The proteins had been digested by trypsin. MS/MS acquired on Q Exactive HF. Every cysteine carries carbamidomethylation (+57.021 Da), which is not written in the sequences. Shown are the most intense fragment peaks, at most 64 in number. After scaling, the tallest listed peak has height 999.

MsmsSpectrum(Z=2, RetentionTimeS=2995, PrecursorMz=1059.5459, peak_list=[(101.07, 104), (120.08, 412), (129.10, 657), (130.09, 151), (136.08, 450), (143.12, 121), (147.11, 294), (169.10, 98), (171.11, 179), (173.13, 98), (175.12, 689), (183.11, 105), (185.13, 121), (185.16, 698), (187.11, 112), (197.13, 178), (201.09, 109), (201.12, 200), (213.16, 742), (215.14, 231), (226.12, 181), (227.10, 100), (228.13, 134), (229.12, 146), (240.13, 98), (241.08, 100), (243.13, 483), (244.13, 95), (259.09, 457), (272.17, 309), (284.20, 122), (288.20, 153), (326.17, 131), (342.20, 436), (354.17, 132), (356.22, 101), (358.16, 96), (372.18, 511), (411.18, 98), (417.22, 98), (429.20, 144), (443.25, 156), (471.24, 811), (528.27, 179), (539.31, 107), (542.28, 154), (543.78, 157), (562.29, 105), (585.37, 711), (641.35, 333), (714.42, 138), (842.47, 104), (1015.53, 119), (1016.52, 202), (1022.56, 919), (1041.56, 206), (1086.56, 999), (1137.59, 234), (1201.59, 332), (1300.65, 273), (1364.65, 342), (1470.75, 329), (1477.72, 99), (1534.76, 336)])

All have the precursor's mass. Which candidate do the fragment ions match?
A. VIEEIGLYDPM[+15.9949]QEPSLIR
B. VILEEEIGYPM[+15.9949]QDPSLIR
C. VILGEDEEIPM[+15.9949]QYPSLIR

Answer: A
How many b and y ions match? 14 for A, 5 for B and 4 for C.

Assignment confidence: near certain
Fragment assignments: 101.07 (imm. Q) | 136.08 (imm. Y) | 143.12 (int. IG-CO) | 171.11 (int. IG) | 173.13 (int. SL-CO) | 175.12 (y1) | 183.11 (int. SL-H2O) | 185.16 (a2) | 201.12 (int. SL) | 213.16 (b2) | 215.14 (int. IE-CO) | 227.10 (int. EP) | 241.08 (int. EE-H2O) | 243.13 (int. IE) | 259.09 (int. EE) | 284.20 (int. IGL) | 288.20 (y2) | 342.20 (b3) | 354.17 (int. IEE-H2O) | 372.18 (int. IEE) | 429.20 (int. EEIG) | 443.25 (a4) | 471.24 (b4) | 543.78 (y9++) | 585.37 (y5) | 641.35 (b6) | 842.47 (y7) | 1022.56 (y9-CH4SO) | 1086.56 (y9) | 1137.59 (y10-CH4SO) | 1201.59 (y10) | 1300.65 (y11-CH4SO) | 1364.65 (y11) | 1470.75 (y13-CH4SO) | 1477.72 (y12) | 1534.76 (y13)